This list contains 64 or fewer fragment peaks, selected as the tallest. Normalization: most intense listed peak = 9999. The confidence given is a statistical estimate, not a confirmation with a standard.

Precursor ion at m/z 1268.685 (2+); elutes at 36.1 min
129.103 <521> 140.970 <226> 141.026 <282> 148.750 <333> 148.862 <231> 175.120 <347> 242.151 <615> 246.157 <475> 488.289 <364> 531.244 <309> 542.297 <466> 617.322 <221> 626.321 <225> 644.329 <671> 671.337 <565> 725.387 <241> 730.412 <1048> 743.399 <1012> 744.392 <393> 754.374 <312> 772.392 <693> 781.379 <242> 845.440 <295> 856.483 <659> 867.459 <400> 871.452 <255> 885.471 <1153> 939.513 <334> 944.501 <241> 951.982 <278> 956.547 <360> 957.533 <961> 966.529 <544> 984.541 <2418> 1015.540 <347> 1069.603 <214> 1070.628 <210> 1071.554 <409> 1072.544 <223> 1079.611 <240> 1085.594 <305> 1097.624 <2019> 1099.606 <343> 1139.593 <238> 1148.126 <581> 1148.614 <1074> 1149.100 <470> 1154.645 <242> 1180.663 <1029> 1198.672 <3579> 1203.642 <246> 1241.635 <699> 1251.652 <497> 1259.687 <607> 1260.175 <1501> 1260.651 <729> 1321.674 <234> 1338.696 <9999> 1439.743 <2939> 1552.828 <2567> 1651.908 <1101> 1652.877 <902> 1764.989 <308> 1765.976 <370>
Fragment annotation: 175.120: y1 +R, 246.157: y2 +A, 488.289: y4 +LE, 617.322: y5 +E, 730.412: y6 +L, 845.440: y7 +D, 944.501: y8 +V, 1015.540: y9 +A, 1241.635: y11 +PE, 1338.696: y12 +P, 1439.743: y13 +T, 1552.828: y14 +L, 1651.908: y15 +V, 1764.989: y16 +L, 1148.126: y21^2, 242.151: b2 +IQ, 542.297: b5 +KGD, 671.337: b6 +E, 772.392: b7 +T, 885.471: b8 +L, 984.541: b9 +V, 1097.624: b10 +L, 1198.672: b11 +T, 1321.674: y12-NH3, 1139.593: y21-NH3^2, 1203.642: y22-NH3^2, 754.374: b7-H2O, 867.459: b8-H2O, 966.529: b9-H2O, 1079.611: b10-H2O, 1180.663: b11-H2O, 744.392: a7, 956.547: a9, 1259.687: precursor-H2O^2, 1260.175: precursor-NH3^2
Hits:
1) IQKGDETLVLTPPEAVDLELEAR: 99%
Modified residues: none
Calculated mass: 2535.3432 Da
Explained intensity: 75%
Bonds covered: 17 of 22
Protein's organism: Nitratidesulfovibrio vulgaris
Neutral mass: 2535.355 Da
Residues whose order the peaks leave open: I1-Q2, K3-D5, P13-E14, L20-E21

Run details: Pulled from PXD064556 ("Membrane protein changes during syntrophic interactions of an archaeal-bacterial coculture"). Organisms in this study: Nitratidesulfovibrio vulgaris str. Hildenborough and Methanococcus maripaludis S2. Experimental condition: material: whole cells; medium: CCMA medium, anaerobic, 37 °C; time: stationary phase. Protein cleavage by trypsin. Mass spectrometer Orbitrap Exploris 480, fragmentation HCD.